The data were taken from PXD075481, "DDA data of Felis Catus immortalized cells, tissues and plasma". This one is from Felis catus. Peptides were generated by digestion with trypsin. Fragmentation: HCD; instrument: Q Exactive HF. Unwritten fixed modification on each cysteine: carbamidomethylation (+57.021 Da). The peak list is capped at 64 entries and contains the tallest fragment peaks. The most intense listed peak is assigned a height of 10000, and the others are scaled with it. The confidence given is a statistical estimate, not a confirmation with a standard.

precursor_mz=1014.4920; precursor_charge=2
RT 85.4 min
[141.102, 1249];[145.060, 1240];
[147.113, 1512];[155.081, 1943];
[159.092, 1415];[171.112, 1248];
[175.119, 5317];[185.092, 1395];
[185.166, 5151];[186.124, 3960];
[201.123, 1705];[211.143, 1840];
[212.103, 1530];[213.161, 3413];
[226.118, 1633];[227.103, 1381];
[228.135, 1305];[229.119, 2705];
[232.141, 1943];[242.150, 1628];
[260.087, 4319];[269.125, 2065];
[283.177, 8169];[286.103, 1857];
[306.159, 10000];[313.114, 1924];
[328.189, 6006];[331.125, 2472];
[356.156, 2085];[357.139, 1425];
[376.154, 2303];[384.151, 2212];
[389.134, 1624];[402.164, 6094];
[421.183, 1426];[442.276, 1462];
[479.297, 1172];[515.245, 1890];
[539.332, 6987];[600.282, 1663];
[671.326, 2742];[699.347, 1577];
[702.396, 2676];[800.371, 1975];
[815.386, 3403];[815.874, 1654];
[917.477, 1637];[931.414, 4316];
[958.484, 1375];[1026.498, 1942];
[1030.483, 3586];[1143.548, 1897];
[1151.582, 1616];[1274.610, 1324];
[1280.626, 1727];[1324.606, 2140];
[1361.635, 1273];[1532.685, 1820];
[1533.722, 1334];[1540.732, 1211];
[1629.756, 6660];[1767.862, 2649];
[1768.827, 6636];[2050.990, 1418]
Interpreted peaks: {"y1+ +R": 175.119, "y2+ +M": 306.159, "y3+ +D": 421.183, "y5+ +HL": 671.326, "y6+ +E": 800.371, "y7+ +M": 931.414, "y8+ +V": 1030.483, "y9+ +L": 1143.548, "y10+ +M": 1274.610, "y11+ +S": 1361.635, "y14+ +GGG": 1532.685, "y15+ +P": 1629.756, "y15++": 815.386, "b2+ +VL": 213.161, "b3+ +D": 328.189, "a2+": 185.166, "PGG internal": 212.103, "APG internal": 226.118, "PGGG internal": 269.125, "PGGGS internal": 356.156}
Likeliest peptide: VLDAPGGGSMLVMEHLDMR (99%)
Precursor error: +2.8 ppm
Bond coverage: 14 of 18
Protein: protein-ribulosamine 3-kinase (FN3KRP, A0ABI7WIG1)
Position in protein: 76-94
Species: Felis catus
Measured neutral mass: 2026.969 Da
Order not shown by the fragments: V1-L2, H15-L16